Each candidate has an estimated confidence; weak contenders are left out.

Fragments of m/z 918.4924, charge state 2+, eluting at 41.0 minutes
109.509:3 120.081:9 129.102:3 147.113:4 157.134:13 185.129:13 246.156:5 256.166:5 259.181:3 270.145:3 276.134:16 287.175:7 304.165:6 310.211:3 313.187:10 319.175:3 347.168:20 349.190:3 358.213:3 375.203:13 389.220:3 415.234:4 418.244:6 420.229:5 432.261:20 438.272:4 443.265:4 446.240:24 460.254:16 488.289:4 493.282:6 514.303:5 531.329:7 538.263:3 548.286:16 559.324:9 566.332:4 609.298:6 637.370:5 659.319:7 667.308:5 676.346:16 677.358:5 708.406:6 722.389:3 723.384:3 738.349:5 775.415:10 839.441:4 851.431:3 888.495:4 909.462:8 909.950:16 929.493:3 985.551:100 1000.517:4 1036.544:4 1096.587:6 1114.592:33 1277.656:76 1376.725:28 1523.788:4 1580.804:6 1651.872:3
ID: AIAGFVYEPLVQGAAAMK 99%
PTMs: none; Calculated mass: 1834.9651 Da; Intensity explained: 74%; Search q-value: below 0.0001; Protein match: Adenosylmethionine-8-amino-7-oxononanoate aminotransferase (bioA, F0RER0); Location: 195-212
Fragment assignments:
- y10, 985.551
- y12, 1277.656
- y11, 1114.592
- y13, 1376.725
- a5, 432.261
- b5, 460.254
- internal AGF, 276.134
- y6, 548.286
- y7, 676.346
- a2, 157.134
- internal AGFV, 375.203
- b2, 185.129
- b4, 313.187
- y8, 775.415
- b6, 559.324
- Imm-F, 120.081
- y7-NH3, 659.319
- a6, 531.329
- y10++, 493.282
- y11-H2O, 1096.587
- y15, 1580.804
- internal GFV, 304.165
- b3, 256.166
- y4, 420.229
- internal PLVQ, 438.272
- internal PLVQGA, 566.332
- y14, 1523.788
- y9, 888.495
- y1, 147.113
- b7, 722.389
- y1-H2O, 129.102
- internal IAGF, 389.220
- y3, 349.190
- internal PLV, 310.211
- b8, 851.431

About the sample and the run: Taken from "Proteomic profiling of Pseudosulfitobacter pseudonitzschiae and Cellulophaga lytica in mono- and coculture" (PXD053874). Organisms in this study: Cellulophaga lytica and Pseudosulfitobacter pseudonitzschiae. Sample conditions: material: cells from agar colonies; medium: RMAR agar (1.2% agar). Protein cleavage by trypsin. The instrument in this experiment was Orbitrap Exploris 480; ions were fragmented by HCD.